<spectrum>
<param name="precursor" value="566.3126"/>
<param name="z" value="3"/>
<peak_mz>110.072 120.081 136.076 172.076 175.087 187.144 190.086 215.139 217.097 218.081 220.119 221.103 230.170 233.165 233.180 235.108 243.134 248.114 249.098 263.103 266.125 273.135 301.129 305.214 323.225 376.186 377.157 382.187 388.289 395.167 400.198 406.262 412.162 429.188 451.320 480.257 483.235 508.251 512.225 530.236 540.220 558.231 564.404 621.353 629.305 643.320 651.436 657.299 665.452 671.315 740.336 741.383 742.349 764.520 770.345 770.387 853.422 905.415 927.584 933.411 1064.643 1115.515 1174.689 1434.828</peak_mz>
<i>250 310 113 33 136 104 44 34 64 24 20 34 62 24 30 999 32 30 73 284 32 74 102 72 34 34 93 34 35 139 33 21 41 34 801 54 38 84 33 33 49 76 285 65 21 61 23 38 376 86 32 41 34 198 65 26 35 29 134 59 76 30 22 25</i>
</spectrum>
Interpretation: DFIEQHYVTLK(+304.21)
Confidence: very strong
Mods: a TMTpro tag on K11
Elemental formula: C73[13C]7H122N16[15N]2O22
Monoisotopic mass: 1695.9157 Da
Error: +0.2 ppm
Backbone bonds with an ion: 8 of 10
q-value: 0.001
Organism: Python bivittatus
Neutral mass: 1695.916 Da
Fragment assignments: {"235.108": "a2", "451.320": "y1", "665.452": "y3", "120.081": "F immonium", "564.404": "y2", "263.103": "b2", "110.072": "H immonium", "764.520": "y4", "395.167": "internal EQH", "927.584": "y5", "136.076": "Y immonium", "187.144": "internal TL-CO", "301.129": "internal HY", "377.157": "internal EQH-H2O", "508.251": "internal IEQH", "558.231": "internal EQHY", "1064.643": "y6", "273.135": "internal HY-CO", "305.214": "tag ion", "770.345": "b6", "933.411": "b7", "215.139": "internal TL", "376.186": "b3", "429.188": "internal QHY", "742.349": "a6", "400.198": "internal HYV", "243.134": "internal IE", "266.125": "internal QH", "1115.515": "b9-H2O", "905.415": "a7", "1434.828": "y9", "1174.689": "y7-H2O"}

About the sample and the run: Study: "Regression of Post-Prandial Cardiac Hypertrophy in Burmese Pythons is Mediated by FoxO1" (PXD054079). The biological source of the sample is Python bivittatus. The sample: material: heart ventricle tissue; mixed: pooled feeding timepoints (TMT multiplex). Protein digestion was performed with trypsin. Instrument for these spectra: Q Exactive HF-X. Charge deconvolution was applied to those fragments whose charge was readable.